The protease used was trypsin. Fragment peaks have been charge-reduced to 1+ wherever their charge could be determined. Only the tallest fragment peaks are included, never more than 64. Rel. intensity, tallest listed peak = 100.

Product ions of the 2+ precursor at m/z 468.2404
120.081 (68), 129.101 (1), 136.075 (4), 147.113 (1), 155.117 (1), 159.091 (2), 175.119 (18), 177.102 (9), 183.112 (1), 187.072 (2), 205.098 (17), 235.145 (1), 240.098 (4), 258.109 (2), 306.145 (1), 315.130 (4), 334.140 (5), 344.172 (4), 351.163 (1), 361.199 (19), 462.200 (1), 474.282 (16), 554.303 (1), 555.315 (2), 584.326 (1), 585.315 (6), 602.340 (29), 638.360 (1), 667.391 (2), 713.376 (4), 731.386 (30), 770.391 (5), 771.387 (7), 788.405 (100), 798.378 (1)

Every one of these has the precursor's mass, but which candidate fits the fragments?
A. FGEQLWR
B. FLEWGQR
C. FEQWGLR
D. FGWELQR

A, i.e. FGEQLWR. Totals of matched b and y ions: 9 for A, 2 for B, 2 for C and 4 for D.

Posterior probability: 0.99
Peak annotations: y1+ = 175.119, y2+ = 361.199, y3+ = 474.282, y4+ = 602.340, y5+ = 731.386, y6+ = 788.405, b2+ = 205.098, b3+ = 334.140, b4+ = 462.200, y2-NH3+ = 344.172, y4-NH3+ = 585.315, y5-H2O+ = 713.376, y6-H2O+ = 770.391, y6-NH3+ = 771.387, a2+ = 177.102, a3+ = 306.145, internal GE = 187.072, internal EQ-H2O = 240.098, internal EQ = 258.109, internal GEQ = 315.130, imm F = 120.081, imm W = 159.091